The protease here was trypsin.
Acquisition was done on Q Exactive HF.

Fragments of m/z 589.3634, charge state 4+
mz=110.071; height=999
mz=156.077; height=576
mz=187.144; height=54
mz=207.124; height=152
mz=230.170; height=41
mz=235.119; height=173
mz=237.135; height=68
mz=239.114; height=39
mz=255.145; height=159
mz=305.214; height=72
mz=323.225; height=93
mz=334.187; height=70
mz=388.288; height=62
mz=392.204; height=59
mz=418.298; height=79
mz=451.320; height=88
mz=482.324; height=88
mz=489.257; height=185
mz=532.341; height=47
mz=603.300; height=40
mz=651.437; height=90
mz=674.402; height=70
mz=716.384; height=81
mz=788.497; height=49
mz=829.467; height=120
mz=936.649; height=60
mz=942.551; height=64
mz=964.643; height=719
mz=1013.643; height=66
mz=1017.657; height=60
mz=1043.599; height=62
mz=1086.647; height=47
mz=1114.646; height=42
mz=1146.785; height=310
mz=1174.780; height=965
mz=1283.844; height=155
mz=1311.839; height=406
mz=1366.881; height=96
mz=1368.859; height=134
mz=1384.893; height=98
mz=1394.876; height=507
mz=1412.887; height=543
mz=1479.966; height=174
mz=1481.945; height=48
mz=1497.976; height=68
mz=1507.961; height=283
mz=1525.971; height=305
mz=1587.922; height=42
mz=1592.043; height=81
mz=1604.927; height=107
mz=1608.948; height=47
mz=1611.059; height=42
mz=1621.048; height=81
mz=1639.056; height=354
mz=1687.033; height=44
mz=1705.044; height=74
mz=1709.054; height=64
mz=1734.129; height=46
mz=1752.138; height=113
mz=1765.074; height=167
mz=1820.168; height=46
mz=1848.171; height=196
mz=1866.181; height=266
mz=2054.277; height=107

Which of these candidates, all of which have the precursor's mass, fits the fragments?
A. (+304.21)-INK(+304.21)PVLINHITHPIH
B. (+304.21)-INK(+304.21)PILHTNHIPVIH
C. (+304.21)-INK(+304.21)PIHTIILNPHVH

C.

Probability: 0.99
Explained peaks:
y1: 156.077
y2: 255.145
y3: 392.204
y4: 489.257
y5: 603.300
y6: 716.384
y7: 829.467
y8: 942.551
y9: 1043.599
b1: 418.298
b2: 532.341
b3: 964.643
b5: 1174.780
b6: 1311.839
b7: 1412.887
b8: 1525.971
b9: 1639.056
b10: 1752.138
b11: 1866.181
y2-H2O: 237.135
b7-H2O: 1394.876
b8-H2O: 1507.961
b9-H2O: 1621.048
b10-H2O: 1734.129
b11-H2O: 1848.171
a3: 936.649
a5: 1146.785
a6: 1283.844
a7: 1384.893
a8: 1497.976
a9: 1611.059
int PH-CO: 207.124
int PH: 235.119
int HT: 239.114
int PHV: 334.187
H immonium: 110.071
intact tag: 305.214